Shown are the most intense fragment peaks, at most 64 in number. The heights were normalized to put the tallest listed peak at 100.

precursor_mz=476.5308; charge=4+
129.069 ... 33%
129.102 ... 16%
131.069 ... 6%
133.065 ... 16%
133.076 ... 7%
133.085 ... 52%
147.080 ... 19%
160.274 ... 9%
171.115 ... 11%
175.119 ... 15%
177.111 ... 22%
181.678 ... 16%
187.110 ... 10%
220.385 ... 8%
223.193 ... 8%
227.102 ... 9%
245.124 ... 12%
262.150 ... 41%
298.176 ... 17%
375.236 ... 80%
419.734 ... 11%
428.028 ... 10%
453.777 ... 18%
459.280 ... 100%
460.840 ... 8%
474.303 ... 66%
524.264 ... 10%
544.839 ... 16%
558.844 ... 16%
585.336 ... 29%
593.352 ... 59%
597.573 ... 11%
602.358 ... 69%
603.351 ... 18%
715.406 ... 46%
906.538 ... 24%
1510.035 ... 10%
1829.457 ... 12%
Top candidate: KLDVTVLHPLSPEVISR (0.99)
Modified residues: none | Formula: C86H147N23O25 | Theoretical neutral mass: 1902.0938 Da | Error: +0.1 ppm | Explained intensity: 55% | Bond coverage: 8 of 16
Annotation:
y1+	175.12
y2+	262.15
y3+	375.24
y4+	474.30
y5+	603.35
b8+	906.54
b8++	453.78
b10++	558.84
b11++	602.36
b13++	715.41
y2-NH3+	245.12
y5-H2O+	585.34
b11-H2O++	593.35
int PE	227.10
int PLS	298.18

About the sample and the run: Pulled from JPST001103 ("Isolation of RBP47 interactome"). Biological source: Arabidopsis thaliana. The study asks whether the stress granule protein TSN acts as a scaffold for stress granule composition in Arabidopsis. GFP-RBP47 protein complexes were immunoprecipitated from leaves of wild-type and tsn1 tsn2 double knockout plants under normal (23°C) or heat stress (39°C, 60 min) conditions. Free-GFP plants were the control, with two biological replicates. Leaf extracts immunoprecipitated with anti-GFP magnetic beads (µMACS), on-bead trypsin digestion, stage-tip desalting; nanoLC C18 (Waters BEH, 25 cm) on Orbitrap Eclipse, DDA HCD, label-free iBAQ quantification in MaxQuant. Conditions of this sample: material: leaf; extract: anti-GFP immunoprecipitate, on-bead tryptic digest. For digestion, trypsin was used.